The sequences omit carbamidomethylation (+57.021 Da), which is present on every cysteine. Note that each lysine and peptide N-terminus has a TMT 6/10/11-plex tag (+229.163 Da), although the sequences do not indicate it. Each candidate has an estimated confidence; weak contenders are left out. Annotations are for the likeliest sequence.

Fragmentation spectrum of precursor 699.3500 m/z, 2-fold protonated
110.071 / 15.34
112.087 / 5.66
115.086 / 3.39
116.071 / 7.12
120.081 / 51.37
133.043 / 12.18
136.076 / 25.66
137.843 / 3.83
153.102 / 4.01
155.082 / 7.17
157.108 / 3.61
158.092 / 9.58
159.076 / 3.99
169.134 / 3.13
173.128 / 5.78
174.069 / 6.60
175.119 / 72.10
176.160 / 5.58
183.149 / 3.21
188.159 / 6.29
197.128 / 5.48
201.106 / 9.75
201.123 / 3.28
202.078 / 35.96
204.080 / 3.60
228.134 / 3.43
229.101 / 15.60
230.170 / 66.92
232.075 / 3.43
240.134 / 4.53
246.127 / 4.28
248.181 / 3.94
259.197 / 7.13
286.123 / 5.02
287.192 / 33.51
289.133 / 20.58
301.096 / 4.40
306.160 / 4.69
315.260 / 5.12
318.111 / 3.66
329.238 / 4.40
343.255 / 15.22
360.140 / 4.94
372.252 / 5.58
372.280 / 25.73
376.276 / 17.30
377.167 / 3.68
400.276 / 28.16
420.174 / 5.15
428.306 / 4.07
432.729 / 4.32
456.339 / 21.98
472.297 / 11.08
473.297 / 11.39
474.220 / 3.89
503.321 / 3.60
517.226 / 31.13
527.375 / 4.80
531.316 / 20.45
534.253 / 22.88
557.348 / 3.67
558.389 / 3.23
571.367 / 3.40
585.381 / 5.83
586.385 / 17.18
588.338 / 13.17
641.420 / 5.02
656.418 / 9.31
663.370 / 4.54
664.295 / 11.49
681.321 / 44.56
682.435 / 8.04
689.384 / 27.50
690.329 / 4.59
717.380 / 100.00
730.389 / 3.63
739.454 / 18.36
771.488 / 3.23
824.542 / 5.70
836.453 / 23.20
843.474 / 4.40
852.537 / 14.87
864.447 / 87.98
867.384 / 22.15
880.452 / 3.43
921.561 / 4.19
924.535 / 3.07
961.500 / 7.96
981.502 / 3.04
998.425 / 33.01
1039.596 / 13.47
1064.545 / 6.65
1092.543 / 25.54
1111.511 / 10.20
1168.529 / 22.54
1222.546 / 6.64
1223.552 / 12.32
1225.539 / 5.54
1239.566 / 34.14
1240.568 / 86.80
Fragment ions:
175.12	y1
306.16	y2
534.25	y4
681.32	y5
867.38	y7
998.43	y8
1111.51	y9
287.19	b1
400.28	b2
531.32	b3
588.34	b4
717.38	b5
864.45	b6
961.50	b7
1092.54	b8
157.11	y1-18
158.09	y1-17
289.13	y2-17
420.17	y3-17
517.23	y4-17
664.30	y5-17
259.20	a1
372.28	a2
503.32	a3
689.38	a5
836.45	a6
1064.55	a8
201.11	internal PM-28
229.10	internal PM
318.11	internal MGE
360.14	internal PMM
112.09	imm R-17
120.08	imm F
230.17	cleaved tag
Leading candidate: GIMGEFPMMR
Probability: 0.99
PTMs: only the fixed ones | Monoisotopic mass: 1396.6868 Da | Cleavages seen: 9 of 9 | Termini: one end was not made by the enzyme | Residues whose order the peaks leave open: none

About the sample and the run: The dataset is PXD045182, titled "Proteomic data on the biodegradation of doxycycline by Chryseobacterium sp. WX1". Species: Chryseobacterium sp. P567. The sample: strain: WX1; material: cells; time: 24 h; medium: doxycycline degradation medium. Digest: trypsin. Instrument = Orbitrap Exploris 480; fragmentation = HCD.